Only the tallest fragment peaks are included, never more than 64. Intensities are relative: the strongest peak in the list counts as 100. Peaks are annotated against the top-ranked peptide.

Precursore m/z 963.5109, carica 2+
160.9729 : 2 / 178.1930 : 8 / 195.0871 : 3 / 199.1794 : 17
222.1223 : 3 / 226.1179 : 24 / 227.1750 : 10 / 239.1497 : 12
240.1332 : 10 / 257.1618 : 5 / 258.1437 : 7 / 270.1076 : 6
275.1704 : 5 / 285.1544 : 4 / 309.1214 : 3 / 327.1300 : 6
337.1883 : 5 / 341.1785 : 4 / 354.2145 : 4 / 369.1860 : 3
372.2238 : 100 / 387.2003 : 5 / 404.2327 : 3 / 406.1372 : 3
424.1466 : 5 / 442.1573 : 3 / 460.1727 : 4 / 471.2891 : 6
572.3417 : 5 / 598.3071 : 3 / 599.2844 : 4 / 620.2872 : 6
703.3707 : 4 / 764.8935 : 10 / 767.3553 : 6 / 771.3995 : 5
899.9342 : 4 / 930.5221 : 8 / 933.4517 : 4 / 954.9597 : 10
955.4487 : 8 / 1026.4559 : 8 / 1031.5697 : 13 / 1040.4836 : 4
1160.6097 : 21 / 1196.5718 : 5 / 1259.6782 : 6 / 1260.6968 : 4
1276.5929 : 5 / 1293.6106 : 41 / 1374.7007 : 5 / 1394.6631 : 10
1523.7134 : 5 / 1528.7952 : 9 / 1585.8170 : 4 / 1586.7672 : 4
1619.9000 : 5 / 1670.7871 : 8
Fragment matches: 275.1704 = y2 +QK, 372.2238 = y3 +P, 471.2891 = y4 +V, 572.3417 = y5 +T, 930.5221 = y9, 1031.5697 = y10 +T, 1160.6097 = y11 +E, 1259.6782 = y12 +V, 1374.7007 = y13 +D, 1528.7952 = y15 +PG, 764.8935 = y15²⁺, 1585.8170 = y16 +G, 227.1750 = b2 +LL, 258.1437 = y2-NH3, 354.2145 = y3-H2O, 199.1794 = a2, 226.1179 = internal PQ, 270.1076 = internal PGD, 285.1544 = internal LNG, 327.1300 = internal GPGD
Suggested sequence: LLNGPGDVETGTSITVPQK, firm, 99%
Modifications: none; Calculated monoisotopic mass: 1925.0106 Da; Precursor mass error: -1.7 ppm; Bonds covered: 12 of 18; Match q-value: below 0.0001; Protein match: Putative divalent cation/proton antiporter TMEM165 (TMEM165, Q9HC07); Taxon: Homo sapiens; Measured neutral mass: 1925.007 Da; Order taken from the database: P5-G6, G11-I14, Q18-K19
Apparently also in the isolation window: QKFETPGIMQFTNEEK, 2+, precursor 963.96. Ions: 257.1618 = b2, 620.2872 = y5, 767.3553 = y6, 1026.4559 = y8, 1293.6106 = y11, 1394.6631 = y12

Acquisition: The sample was sourced from Homo sapiens. Conditions of this sample: material: retinal pigment epithelium, organelle-enriched fraction; clinical group: early AMD (Minnesota Grading System stage 2). Proteins were cut into peptides with trypsin. Spectra from Orbitrap Fusion Lumos.